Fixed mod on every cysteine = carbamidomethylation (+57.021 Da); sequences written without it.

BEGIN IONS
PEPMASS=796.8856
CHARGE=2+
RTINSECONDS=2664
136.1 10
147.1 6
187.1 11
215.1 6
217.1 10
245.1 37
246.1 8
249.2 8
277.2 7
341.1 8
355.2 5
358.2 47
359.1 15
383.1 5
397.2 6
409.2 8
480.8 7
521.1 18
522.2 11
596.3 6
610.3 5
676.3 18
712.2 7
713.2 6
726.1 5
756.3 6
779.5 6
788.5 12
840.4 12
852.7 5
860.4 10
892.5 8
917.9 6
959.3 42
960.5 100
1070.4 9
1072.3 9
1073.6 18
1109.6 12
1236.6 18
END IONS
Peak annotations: 147.1 -> y1; 959.3 -> y8; 1072.3 -> y9; 245.1 -> b2; 358.2 -> b3; 521.1 -> b4; 341.1 -> b3-NH3; 217.1 -> a2; 136.1 -> imm. Y; 359.1 -> b3 M+1
Likeliest peptide: DEIYIPLQEEDTK
Confidence: strong, 90%
PTMs: none; Calculated monoisotopic mass: 1591.7617 Da; Precursor mass error: -3.2 ppm; Intensity explained: 36%; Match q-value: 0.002; Protein match: Probable E3 ubiquitin-protein ligase HECTD4 (HECTD4, Q9Y4D8); Organism: Homo sapiens; Neutral mass: 1591.757 Da; Order not fixed by the main ion series: D1-E2, P6-T12

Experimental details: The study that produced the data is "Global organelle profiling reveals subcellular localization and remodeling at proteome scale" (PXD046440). Organisms in this study: Homo sapiens and Human coronavirus OC43. Sample details: strain: HEK293; material: cells. Proteolytic enzyme: trypsin. The mass spectrometer used was Orbitrap Fusion Lumos, with HCD as the fragmentation method. Low-resolution MS/MS; allow 0.5 m/z on fragment masses.